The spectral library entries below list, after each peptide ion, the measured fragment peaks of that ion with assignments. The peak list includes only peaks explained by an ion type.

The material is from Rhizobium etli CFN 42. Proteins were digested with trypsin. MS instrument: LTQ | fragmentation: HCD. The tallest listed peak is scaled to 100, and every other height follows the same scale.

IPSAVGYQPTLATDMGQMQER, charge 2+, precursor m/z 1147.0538
136.076; 8 <imm(Y)>
175.120; 7 <y1>
183.150; 4 <a2>
185.093; 4 <int(PS)>
211.145; 4 <b2>
238.119; 9 <int(PSA-18)>
256.130; 16 <int(PSA)>
298.177; 6 <b3>
341.219; 7 <a4>
349.152; 5 <int(GYQ)>
351.204; 6 <b4-18>
355.198; 27 <int(PSAV)>
369.214; 14 <b4>
412.220; 7 <int(PSAVG)>
440.288; 14 <a5>
468.283; 12 <b5>
525.304; 5 <b6>
563.261; 5 <y4>
575.283; 11 <int(PSAVGY)>
660.374; 7 <a7>
688.367; 6 <b7>
748.343; 8 <y6>
816.427; 17 <b8>
879.383; 27 <y7>
994.410; 8 <y8>
1095.458; 15 <y9>
1166.495; 22 <y10>
1279.579; 10 <y11>
1380.632; 6 <y12>
1459.672; 5 <y13-18>
1460.666; 5 <y13-17>
1461.659; 8 <y13-17 13C>
1477.681; 100 <y13>
1588.718; 10 <y14-17>
1605.740; 13 <y14>
1768.799; 6 <y15>
1825.826; 17 <y16>
Estimated confidence: confident, 99%

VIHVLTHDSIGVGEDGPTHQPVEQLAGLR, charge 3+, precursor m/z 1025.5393
110.072; 16 <imm(H)>
175.120; 10 <y1>
185.165; 5 <a2>
209.140; 7 <int(HV-28)>
237.135; 12 <int(HV)>
345.226; 5 <y3>
350.219; 75 <b3>
416.262; 5 <y4>
421.293; 7 <a4>
449.288; 38 <b4>
562.372; 17 <b5>
624.347; 6 <y11(2+)>
645.409; 7 <b6-18>
657.406; 8 <y6>
663.420; 10 <b6>
751.909; 36 <y14(2+)>
786.449; 6 <y7>
902.451; 6 <y17(2+)>
902.954; 8 <y17(2+) 13C>
915.507; 10 <b8>
954.823; 21 <y27(3+)>
980.498; 9 <y19(2+)>
982.571; 100 <y9>
982.992; 5 <b19(2+)>
1019.542; 8 <p-18(3+)>
1019.871; 17 <p-17(3+)>
1047.027; 11 <b20(2+)>
1047.528; 16 <b20(2+) 13C>
1080.561; 12 <y21(2+)>
1081.060; 23 <y21(2+) 13C>
1093.604; 7 <y10-17>
1097.605; 5 <b10-18>
1110.628; 27 <y10>
1115.627; 5 <b10>
1138.073; 13 <y22(2+)>
1172.644; 5 <b11>
1198.094; 5 <y23-17(2+)>
1206.601; 18 <y23(2+)>
1207.102; 35 <y23(2+) 13C>
1247.690; 9 <y11>
1257.127; 20 <y24(2+)>
1257.627; 38 <y24(2+) 13C>
1271.713; 9 <b12>
1313.669; 26 <y25(2+)>
1363.207; 11 <y26(2+)>
1363.705; 22 <y26(2+) 13C>
1502.813; 17 <y14>
1572.801; 11 <b15>
1573.806; 12 <b15 13C>
Estimated confidence: probable, 90%
Other contenders: VIHVLTHDSIGVGEDGPTHQPVEQIAGLR, unlikely, 5%